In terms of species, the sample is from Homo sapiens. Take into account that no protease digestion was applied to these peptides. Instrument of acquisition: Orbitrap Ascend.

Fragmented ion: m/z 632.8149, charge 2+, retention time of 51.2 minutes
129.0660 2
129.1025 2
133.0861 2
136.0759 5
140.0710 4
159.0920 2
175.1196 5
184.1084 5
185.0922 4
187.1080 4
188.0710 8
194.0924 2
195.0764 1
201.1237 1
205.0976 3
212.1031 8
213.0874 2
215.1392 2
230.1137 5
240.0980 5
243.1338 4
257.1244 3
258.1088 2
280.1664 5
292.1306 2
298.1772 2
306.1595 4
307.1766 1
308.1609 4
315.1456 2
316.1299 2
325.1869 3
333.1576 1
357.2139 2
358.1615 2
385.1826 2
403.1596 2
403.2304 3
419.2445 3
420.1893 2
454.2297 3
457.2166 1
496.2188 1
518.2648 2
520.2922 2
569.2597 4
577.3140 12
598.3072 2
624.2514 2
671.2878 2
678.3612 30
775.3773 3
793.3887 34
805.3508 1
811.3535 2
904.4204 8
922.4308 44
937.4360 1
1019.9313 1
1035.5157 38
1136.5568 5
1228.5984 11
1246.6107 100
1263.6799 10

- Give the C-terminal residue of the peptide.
  R, that is, arginine.

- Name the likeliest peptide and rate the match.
  QTIEDTGTIMR
Match confidence: 99%
Alternatives: nothing close

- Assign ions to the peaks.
  175.12 = y1, 212.10 = b2-H2O, 213.09 = b2-NH3, 215.14 = TI internal, 230.11 = b2, 243.13 = IE internal, 306.16 = y2, 325.19 = b3-H2O, 358.16 = IED internal, 419.24 = y3, 454.23 = b4-H2O, 518.26 = y9^2, 520.29 = y4, 569.26 = b5-H2O, 577.31 = y5, 671.29 = b6-NH3, 678.36 = y6, 775.38 = y7-H2O, 793.39 = y7, 904.42 = y8-H2O, 922.43 = y8, 1035.52 = y9, 1136.56 = y10

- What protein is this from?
  Coiled-coil domain-containing protein 22 (CCDC22, O60826), residues 572 to 582.